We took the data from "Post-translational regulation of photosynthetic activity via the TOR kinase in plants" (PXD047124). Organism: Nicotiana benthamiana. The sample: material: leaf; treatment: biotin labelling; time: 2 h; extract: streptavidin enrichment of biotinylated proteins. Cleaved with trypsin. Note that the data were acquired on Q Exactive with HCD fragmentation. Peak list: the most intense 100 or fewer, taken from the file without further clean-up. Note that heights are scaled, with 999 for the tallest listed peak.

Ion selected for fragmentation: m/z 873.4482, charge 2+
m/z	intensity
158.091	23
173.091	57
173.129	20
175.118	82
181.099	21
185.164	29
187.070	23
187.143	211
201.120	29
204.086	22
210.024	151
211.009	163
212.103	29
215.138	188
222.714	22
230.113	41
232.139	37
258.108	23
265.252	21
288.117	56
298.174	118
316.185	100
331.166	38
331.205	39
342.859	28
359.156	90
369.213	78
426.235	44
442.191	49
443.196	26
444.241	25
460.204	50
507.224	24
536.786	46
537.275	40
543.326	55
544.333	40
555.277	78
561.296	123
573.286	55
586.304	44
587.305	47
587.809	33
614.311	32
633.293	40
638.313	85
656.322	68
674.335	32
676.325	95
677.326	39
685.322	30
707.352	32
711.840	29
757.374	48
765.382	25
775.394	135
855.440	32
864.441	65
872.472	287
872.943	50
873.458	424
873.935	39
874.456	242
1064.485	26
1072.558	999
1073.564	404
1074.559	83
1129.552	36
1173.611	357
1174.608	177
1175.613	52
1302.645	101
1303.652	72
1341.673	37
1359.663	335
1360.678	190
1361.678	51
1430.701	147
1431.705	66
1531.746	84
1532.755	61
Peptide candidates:
* TLTAGETPTVVDTEVGR - 99%
Error: -1.4 ppm; Bond coverage: 12 of 16; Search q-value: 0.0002; Measured neutral mass: 1744.882 Da; Stretches of unproven order: T1-L2, P8-V10, T13-E14
Assignments: 1072.558 [y10]; 1073.564 [y10 M+1]; 1173.611 [y11]; 1359.663 [y13]; 187.143 [a2]; 1360.678 [y13 M+1]; 215.138 [b2]; 1174.608 [y11 M+1]; 1430.701 [y14]; 775.394 [y7]; 561.296 [y5]; 298.174 [b3-H2O]; 1302.645 [y12]; 316.185 [b3]; 676.325 [y6]; 359.156 [internal TAGE]; 1531.746 [y15]; 1074.559 [y10 M+2]; 175.118 [y1]; 555.277 [b6-H2O]; 369.213 [b4-H2O]; 1303.652 [y12 M+1]; 656.322 [b7-H2O]; 1431.705 [y14 M+1]; 864.441 [parent-H2O(2+)]; 1532.755 [y15 M+1]; 173.091 [internal TA]; 288.117 [internal GET]; 573.286 [b6]; 1175.613 [y11 M+2]; 1361.678 [y13 M+2]; 757.374 [y7-H2O]; 587.305 [y11(2+)]; 536.786 [y10(2+)]; 426.235 [b5-H2O]; 230.113 [internal TAG]; 331.205 [y3]; 677.326 [y6 M+1]; 232.139 [y2]; 1341.673 [y13-H2O]; 587.809 [y11(2+) M+1]; 674.335 [b7]; 707.352 [y14-NH3(2+)]; 212.103 [internal TAG-H2O]; 201.120 [internal TV]; 444.241 [b5]; 187.070 [internal GE]; 158.091 [y1-NH3]; 258.108 [internal AGE]; 173.129 [internal TV-CO]